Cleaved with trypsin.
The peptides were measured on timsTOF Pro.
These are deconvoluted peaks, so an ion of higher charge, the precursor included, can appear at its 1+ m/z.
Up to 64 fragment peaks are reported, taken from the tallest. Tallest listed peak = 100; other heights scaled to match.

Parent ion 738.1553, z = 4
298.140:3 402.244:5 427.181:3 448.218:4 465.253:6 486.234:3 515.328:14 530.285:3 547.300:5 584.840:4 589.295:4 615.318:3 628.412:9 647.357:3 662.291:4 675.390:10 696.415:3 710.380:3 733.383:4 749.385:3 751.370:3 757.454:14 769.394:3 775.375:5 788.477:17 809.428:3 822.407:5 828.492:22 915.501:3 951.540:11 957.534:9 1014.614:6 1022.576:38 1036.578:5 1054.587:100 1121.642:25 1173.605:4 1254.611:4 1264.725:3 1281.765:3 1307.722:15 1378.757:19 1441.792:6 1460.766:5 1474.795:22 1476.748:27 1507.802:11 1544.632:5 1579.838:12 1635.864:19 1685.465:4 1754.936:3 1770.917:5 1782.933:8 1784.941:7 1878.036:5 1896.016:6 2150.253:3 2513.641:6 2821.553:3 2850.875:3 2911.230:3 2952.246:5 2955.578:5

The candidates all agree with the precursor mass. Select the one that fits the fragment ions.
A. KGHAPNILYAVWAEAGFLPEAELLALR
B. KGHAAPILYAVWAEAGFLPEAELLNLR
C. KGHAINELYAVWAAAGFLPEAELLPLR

B; KGHAAPILYAVWAEAGFLPEAELLNLR.

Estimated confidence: confident, 99%
Annotated peaks: internal PEA at 298.14 | y3 at 402.24 | internal PEAE at 427.18 | b5 at 465.25 | internal VWAE at 486.23 | y4 at 515.33 | y5 at 628.41 | b7 at 675.39 | y6 at 757.45 | b8 at 788.48 | b16-H2O²⁺ at 809.43 | y7 at 828.49 | b9 at 951.54 | y8 at 957.53 | b10 at 1022.58 | y9-H2O at 1036.58 | y9 at 1054.59 | b11 at 1121.64 | b12 at 1307.72 | b13 at 1378.76 | b14 at 1507.80 | b16 at 1635.86 | a17 at 1754.94 | b17 at 1782.93 | b18 at 1896.02